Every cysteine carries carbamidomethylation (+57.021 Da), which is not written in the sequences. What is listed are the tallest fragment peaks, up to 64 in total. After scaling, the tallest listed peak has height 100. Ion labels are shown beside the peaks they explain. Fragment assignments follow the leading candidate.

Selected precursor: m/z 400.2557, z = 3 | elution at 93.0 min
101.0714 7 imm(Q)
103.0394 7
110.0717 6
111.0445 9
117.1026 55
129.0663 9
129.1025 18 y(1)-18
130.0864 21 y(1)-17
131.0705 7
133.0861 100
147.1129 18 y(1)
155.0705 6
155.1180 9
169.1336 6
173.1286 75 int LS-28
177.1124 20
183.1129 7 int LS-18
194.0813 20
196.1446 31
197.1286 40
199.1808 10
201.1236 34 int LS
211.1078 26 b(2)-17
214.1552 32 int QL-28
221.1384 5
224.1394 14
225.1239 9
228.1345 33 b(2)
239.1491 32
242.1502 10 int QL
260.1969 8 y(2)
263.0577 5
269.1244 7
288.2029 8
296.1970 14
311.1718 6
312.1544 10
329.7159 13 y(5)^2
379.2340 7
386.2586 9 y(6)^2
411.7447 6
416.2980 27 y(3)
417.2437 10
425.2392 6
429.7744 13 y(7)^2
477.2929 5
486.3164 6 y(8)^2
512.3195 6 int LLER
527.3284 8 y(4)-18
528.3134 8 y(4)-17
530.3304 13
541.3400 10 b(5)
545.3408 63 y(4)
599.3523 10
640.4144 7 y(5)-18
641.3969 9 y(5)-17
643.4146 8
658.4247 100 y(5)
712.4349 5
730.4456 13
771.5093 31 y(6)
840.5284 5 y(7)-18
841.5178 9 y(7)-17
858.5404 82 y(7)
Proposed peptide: VQLSLLERLK 0.99
Chemical formula: C54H99N15O15
Intensity explained: 57%
Bond coverage: 8 of 9
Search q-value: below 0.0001
Protein match: Monofunctional C1-tetrahydrofolate synthase, mitochondrial (Mthfd1l, Q3V3R1)
Protein positions: 397-406
Measured neutral mass: 1197.745 Da
Residues whose order the peaks leave open: V1-Q2

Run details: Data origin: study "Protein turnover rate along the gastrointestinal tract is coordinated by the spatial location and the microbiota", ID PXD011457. The sample originates from Mus musculus. The sample: fraction: SAX fraction pH 11. The proteins were cleaved with trypsin. Fragmentation | HCD.